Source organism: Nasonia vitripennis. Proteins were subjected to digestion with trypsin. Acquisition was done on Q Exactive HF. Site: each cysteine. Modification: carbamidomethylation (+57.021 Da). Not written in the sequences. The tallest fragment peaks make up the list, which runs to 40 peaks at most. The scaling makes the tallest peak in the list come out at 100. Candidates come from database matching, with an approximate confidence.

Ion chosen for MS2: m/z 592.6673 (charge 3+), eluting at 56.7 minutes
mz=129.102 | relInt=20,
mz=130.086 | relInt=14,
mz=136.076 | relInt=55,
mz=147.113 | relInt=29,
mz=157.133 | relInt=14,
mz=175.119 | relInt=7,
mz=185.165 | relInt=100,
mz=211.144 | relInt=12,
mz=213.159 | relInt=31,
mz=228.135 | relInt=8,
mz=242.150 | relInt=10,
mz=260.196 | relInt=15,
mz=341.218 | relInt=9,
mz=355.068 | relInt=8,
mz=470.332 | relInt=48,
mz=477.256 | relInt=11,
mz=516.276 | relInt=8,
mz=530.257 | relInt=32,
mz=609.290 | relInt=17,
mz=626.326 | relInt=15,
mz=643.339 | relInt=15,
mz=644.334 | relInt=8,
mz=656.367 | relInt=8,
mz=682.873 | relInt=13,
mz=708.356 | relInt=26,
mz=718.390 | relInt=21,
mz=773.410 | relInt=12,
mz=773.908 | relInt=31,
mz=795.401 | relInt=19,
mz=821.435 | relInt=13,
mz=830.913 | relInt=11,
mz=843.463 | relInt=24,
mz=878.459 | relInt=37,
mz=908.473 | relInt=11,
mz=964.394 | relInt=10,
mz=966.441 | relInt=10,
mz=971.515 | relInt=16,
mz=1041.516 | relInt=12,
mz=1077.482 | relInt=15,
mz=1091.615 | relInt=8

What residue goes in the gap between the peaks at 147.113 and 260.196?
The gap is 113.083, which matches leucine or isoleucine (L/I), residue mass 113.084.

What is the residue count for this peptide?
Peptide length = 15 residues.

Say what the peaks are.
147.113 y1 +K
260.196 y2 +I
470.332 y4 +PL
1091.615 y9
626.326 y10^2 +C
682.873 y11^2 +L
718.390 y12^2 +A
213.159 b2 +LV
341.218 b3 +Q
129.102 y1-H2O
130.086 y1-NH3
773.410 y13-H2O^2
773.908 y13-NH3^2
185.165 a2
211.144 int IP
228.135 int VQ
242.150 int QI

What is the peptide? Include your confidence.
1. LVQALCNEHQIPLIK [99%]